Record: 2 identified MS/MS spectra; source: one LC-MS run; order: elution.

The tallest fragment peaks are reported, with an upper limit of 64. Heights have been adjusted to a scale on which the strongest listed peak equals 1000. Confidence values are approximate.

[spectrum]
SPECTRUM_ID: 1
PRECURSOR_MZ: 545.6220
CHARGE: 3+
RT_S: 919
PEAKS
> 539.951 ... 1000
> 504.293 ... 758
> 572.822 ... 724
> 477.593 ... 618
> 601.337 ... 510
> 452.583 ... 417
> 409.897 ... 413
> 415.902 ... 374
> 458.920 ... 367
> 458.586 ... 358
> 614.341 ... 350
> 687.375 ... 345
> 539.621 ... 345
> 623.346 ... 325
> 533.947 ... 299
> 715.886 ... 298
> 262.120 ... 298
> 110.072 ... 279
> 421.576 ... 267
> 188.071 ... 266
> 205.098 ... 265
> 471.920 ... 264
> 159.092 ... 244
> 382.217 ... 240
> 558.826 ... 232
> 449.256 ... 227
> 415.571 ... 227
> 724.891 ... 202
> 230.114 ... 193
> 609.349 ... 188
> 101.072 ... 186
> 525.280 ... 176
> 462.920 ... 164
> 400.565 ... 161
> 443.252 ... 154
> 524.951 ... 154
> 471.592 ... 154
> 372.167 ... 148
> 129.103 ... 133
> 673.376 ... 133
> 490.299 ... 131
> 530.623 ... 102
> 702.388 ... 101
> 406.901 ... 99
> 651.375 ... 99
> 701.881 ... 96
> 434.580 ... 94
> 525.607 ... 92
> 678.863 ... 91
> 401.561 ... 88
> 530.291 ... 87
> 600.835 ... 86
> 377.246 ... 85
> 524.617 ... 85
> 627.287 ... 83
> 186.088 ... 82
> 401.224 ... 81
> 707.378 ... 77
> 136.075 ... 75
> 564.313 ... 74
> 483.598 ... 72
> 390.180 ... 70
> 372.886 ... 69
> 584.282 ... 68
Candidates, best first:
1. RIRQNLPEHTQGW [90%]
Modified residues: none
Theoretical neutral mass: 1633.8437 Da
Observed mass: 1633.844 Da
What each peak is:
Imm-Q	101.072
Imm-H	110.072
Imm-W	159.092
y1	205.098
y2	262.120
y3-H2O	372.167
y3	390.180
b8^2	504.293
precursor-H2O^3	539.621
precursor-NH3^3	539.951
b9-NH3^2	564.313
b9^2	572.822
b10-H2O^2	614.341
b10^2	623.346
b5-NH3	651.375
b11-NH3^2	678.863
b11^2	687.375
b12-NH3^2	707.378
b12^2	715.886

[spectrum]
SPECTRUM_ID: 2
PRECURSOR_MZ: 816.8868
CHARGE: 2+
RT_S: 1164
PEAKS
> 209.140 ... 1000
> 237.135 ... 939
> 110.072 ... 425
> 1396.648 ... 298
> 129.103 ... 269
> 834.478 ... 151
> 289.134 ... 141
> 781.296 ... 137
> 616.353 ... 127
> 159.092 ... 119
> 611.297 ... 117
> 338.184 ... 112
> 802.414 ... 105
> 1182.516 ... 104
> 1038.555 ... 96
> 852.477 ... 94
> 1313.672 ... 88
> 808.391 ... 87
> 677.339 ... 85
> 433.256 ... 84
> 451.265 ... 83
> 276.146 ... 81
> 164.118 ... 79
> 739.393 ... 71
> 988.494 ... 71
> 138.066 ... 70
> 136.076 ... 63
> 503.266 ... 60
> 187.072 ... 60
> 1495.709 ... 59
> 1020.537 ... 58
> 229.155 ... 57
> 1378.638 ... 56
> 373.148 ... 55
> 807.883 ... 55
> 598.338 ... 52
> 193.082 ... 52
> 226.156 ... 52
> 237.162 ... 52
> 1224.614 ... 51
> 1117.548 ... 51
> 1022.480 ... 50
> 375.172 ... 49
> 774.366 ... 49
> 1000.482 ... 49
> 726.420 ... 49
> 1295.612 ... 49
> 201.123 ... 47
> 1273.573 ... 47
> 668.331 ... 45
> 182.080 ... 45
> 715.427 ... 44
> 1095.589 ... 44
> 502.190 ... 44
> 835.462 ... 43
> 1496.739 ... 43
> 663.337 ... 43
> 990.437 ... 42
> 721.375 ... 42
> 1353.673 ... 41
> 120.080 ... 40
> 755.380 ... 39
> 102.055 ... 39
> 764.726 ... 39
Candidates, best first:
1. HVTIC(+57.02)KIWGEESSS [99%]
Modified residues: carbamidomethylation on C5
Theoretical neutral mass: 1631.7614 Da
Observed mass: 1631.759 Da
What each peak is:
Imm-E	102.055
Imm-H	110.072
Imm-W	159.092
GE internal	187.072
y2	193.082
VT internal	201.123
a2	209.140
b2	237.135
C(+57.02)K internal	289.134
b3	338.184
TIC(+57.02) internal	375.172
b4-H2O	433.256
b4	451.265
WGEE internal	502.190
TIC(+57.02)K internal	503.266
b5	611.297
b11-H2O^2	668.331
b11^2	677.339
b6-H2O	721.375
b6	739.393
y7	781.296
precursor-H2O^2	807.883
precursor-NH3^2	808.391
b7-H2O	834.478
b7-NH3	835.462
b7	852.477
b8-H2O	1020.537
y9	1022.480
b8	1038.555
b9	1095.589
y10	1182.516
b10	1224.614
y11	1295.612
b11	1353.673
y12-H2O	1378.638
y12	1396.648
y13	1495.709

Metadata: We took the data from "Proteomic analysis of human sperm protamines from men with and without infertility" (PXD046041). Sample from Homo sapiens. The sample: material: sperm; extract: acid-extracted protamines, gel bands of protamine 1 and 2. The enzyme used for digestion was chymotrypsin. Measured on Orbitrap Fusion Lumos.